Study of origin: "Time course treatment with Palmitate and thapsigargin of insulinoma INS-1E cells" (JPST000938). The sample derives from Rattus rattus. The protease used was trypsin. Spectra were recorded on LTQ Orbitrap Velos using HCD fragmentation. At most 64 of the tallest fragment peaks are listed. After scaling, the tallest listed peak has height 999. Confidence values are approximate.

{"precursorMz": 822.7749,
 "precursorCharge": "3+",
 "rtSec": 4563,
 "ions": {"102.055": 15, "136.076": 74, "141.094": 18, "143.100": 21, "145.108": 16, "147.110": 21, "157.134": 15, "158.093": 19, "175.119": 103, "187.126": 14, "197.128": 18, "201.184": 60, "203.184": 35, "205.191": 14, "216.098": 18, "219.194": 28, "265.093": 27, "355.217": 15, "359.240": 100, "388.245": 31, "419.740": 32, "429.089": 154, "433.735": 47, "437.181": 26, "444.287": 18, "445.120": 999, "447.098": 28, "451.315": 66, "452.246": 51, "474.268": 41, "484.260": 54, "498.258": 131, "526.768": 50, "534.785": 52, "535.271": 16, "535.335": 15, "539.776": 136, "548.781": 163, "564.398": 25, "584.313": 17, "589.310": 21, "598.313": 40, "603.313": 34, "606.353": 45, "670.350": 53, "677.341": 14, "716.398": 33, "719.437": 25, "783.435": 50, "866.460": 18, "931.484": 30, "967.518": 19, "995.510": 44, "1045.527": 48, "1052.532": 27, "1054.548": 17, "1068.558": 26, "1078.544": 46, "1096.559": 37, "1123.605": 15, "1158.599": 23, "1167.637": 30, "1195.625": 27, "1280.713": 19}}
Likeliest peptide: (itraq8)-RFEEETVLLNSQLEDAIR
Est. probability: 0.99
Competing matches: none found
Modifications: an iTRAQ 8-plex tag on the N-terminus
Elemental formula: C100[13C]7H176N29[15N]O36
Precursor mass error: -1.6 ppm
Share of listed intensity explained: 35%
From protein: BICD cargo adaptor 1 (Bicd1, A0A8I5ZKI9)
Stretches of unproven order: R1-E4, S11-Q12, A16-I17
Interpreted peaks: 175.119 [y1+], 359.240 [y3+], 474.268 [y4+], 603.313 [y5+], 716.398 [y6+], 931.484 [y8+], 1045.527 [y9+], 866.460 [b4+], 433.735 [b4++], 995.510 [b5+], 498.258 [b5++], 1096.559 [b6+], 548.781 [b6++], 1195.625 [b7+], 598.313 [b7++], 1054.548 [b15++], 158.093 [y1-NH3+], 1078.544 [b6-H2O+], 539.776 [b6-H2O++], 589.310 [b7-H2O++], 967.518 [a5+], 1068.558 [a6+], 1167.637 [a7+], 102.055 [imm(E)]